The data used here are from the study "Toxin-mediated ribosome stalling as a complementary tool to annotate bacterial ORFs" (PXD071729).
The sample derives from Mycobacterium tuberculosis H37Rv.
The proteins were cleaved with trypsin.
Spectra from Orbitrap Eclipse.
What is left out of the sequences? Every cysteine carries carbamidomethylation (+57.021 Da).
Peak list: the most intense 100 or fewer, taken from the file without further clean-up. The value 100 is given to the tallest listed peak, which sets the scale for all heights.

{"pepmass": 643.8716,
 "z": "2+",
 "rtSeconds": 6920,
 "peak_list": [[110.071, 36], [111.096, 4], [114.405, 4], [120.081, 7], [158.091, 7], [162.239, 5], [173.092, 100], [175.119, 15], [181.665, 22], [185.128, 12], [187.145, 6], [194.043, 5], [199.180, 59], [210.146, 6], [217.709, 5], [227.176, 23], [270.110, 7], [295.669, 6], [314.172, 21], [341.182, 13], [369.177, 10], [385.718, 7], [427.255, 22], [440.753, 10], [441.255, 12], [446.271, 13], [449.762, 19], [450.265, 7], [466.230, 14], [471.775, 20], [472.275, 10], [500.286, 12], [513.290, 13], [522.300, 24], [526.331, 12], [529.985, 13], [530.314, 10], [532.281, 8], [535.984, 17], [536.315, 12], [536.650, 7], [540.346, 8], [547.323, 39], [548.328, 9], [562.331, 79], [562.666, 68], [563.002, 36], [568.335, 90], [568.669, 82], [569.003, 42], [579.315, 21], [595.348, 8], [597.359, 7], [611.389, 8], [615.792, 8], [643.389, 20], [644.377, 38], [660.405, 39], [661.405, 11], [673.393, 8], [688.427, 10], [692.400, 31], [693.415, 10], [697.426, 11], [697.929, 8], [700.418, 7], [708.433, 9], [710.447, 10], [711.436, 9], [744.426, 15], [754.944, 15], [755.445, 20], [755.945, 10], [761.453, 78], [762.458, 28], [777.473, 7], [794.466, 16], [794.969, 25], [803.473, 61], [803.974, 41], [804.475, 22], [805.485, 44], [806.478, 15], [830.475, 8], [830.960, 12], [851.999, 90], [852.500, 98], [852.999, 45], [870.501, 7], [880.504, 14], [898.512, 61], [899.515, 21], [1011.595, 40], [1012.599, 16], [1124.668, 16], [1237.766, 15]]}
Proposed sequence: IAELIVAFIGSPG - probable, 90%
Formula: C61H99N13O17
Share of listed intensity explained: 8%
From protein: Probable epoxide hydrolase EphC (Epoxide hydratase) (ephC, O06576)
Protein positions: 304-316
Organism: Mycobacterium tuberculosis
Neutral mass: 1285.729 Da
Order not shown by the fragments: I1-A2, V6-A7, F8-S11, P12-G13
Fragment annotation: 173.092: y2, 427.255: b4, 314.172: b3, 185.128: b2, 710.447: b7, 540.346: b5, 120.081: Imm-F
Probable second peptide in the scan: ILPPDGVLLLHTITGLTR [z=3] - 175.119: y1, 227.176: b2, 446.271: y4, 547.323: y5, 660.405: y6, 692.400: b7, 761.453: y7, 805.485: b8, 898.512: y8, 1011.595: y9, 1237.766: y11